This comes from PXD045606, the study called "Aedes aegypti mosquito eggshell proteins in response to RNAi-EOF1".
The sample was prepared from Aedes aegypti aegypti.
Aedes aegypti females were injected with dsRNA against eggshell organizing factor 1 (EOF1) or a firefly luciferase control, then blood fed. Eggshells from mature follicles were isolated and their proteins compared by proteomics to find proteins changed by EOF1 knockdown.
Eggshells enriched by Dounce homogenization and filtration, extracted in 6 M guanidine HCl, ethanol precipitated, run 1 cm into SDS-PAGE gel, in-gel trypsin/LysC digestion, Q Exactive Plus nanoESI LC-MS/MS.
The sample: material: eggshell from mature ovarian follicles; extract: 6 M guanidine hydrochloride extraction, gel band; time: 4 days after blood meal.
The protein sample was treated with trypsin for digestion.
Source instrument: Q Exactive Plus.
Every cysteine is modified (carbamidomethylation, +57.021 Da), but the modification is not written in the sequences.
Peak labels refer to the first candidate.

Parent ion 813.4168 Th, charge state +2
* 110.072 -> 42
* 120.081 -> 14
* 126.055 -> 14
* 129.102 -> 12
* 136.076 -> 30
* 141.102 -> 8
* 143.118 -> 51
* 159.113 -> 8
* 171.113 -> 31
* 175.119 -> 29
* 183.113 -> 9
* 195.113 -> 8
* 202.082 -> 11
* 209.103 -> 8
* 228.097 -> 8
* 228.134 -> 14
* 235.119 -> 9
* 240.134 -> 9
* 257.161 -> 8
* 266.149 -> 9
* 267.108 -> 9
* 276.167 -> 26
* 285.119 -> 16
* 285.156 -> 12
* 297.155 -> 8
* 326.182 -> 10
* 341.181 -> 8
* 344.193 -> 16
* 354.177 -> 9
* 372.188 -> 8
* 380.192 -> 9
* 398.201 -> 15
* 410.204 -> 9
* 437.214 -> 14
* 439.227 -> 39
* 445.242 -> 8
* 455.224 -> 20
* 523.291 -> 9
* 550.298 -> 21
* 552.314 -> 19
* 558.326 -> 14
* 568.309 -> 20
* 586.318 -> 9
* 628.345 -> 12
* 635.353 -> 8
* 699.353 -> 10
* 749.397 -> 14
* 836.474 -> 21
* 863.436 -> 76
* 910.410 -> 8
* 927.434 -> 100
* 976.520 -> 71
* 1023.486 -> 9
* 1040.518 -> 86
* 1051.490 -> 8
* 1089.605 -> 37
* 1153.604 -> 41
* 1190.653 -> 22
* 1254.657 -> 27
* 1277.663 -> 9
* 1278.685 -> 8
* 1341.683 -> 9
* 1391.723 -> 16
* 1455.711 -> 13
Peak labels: Imm-Y at 136.08; a2 at 143.12; b2 at 171.11; y1 at 175.12; int GGS at 202.08; b3 at 228.13; a4 at 257.16; y2 at 276.17; b4 at 285.16; a5 at 344.19; b5-18 at 354.18; b5 at 372.19; y3 at 439.23; b6-18 at 455.22; y4 at 552.31; a7 at 558.33; b7-18 at 568.31; b7 at 586.32; y5-64 at 635.35; y5 at 699.35; y6-64 at 749.40; y7-64 at 863.44; y7-17 at 910.41; y7 at 927.43; y8-64 at 976.52; y8-17 at 1023.49; y8 at 1040.52; y9-64 at 1089.61; y9 at 1153.60; y10-64 at 1190.65; y10 at 1254.66; y11 at 1341.68; y13-64 at 1391.72
Candidate: GLGGSTLINNM[+15.9949]IYTR
P(correct): 0.98
Molecular formula: C69H116N20O23S
Calculated mass: 1624.8243 Da
Precursor error: -3.2 ppm
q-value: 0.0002